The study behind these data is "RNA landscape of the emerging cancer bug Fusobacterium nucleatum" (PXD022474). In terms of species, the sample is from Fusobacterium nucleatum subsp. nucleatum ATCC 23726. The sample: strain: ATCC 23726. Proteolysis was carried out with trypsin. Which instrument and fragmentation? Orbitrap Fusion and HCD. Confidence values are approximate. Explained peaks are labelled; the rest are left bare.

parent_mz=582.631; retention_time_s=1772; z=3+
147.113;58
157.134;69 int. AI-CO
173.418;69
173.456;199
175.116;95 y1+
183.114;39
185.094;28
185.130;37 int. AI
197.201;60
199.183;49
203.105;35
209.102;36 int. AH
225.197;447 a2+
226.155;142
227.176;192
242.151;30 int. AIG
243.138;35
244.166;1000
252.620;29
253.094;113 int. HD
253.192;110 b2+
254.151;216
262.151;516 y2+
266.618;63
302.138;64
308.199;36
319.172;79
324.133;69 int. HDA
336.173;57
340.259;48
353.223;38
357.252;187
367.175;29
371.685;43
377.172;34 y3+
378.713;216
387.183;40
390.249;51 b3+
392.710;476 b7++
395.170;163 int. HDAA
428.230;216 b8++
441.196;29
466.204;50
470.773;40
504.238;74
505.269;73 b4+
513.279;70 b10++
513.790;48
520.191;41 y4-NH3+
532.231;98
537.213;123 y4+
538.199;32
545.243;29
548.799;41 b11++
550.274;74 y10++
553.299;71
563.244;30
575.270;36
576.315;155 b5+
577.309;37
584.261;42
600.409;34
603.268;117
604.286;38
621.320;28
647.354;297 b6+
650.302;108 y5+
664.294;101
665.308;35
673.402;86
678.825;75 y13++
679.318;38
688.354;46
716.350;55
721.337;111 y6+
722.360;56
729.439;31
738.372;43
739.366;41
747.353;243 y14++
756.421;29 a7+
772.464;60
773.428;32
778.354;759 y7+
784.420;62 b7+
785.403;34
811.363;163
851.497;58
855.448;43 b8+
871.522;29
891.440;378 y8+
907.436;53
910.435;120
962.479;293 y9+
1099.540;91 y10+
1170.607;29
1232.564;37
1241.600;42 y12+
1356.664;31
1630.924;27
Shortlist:
1. [+26.0157]-ILHDAAHAIGAIC[+57.0215]DSR 80%